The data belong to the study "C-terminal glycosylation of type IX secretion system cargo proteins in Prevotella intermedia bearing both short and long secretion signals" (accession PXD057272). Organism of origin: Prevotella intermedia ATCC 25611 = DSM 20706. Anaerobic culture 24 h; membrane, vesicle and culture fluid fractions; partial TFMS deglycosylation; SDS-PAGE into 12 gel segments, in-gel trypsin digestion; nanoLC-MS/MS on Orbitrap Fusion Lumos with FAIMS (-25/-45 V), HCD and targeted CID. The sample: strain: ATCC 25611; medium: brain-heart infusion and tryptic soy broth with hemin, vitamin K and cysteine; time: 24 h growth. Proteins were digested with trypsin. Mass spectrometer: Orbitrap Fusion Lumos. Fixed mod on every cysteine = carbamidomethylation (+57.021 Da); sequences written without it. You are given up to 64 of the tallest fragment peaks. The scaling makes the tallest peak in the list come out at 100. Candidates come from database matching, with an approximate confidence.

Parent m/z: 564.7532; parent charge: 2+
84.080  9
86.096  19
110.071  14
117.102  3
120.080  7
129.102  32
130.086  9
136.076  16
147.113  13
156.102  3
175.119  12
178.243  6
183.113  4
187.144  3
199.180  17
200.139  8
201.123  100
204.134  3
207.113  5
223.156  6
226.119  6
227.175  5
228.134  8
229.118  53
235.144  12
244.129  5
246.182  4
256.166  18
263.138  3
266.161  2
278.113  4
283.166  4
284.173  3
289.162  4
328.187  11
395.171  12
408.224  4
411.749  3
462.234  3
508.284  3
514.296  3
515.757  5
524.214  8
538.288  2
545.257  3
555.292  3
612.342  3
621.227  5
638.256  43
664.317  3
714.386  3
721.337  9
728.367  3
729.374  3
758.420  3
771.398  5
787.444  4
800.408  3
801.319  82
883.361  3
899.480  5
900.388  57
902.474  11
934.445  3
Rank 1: DIVYNEGM[Dioxidation]R
Probability correct: 0.90
Modifications: dioxidation on M8 | Formula: C46H73N13O18S | Theoretical neutral mass: 1127.4917 Da | Error: +0.1 ppm | Bond coverage: 6 of 8 | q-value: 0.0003 | Order not shown by the fragments: D1-I2, G7-M8
Marked peaks:
mz,ion
86.096,L/I immonium
136.076,Y immonium
175.119,y(1)
201.123,a(2)
229.118,b(2)
235.144,int VY-CO
263.138,int VY
278.113,int YN
328.187,b(3)
395.171,y(3)
524.214,y(4)
621.227,y(5)-NH3
638.256,y(5)
801.319,y(6)
883.361,y(7)-NH3
900.388,y(7)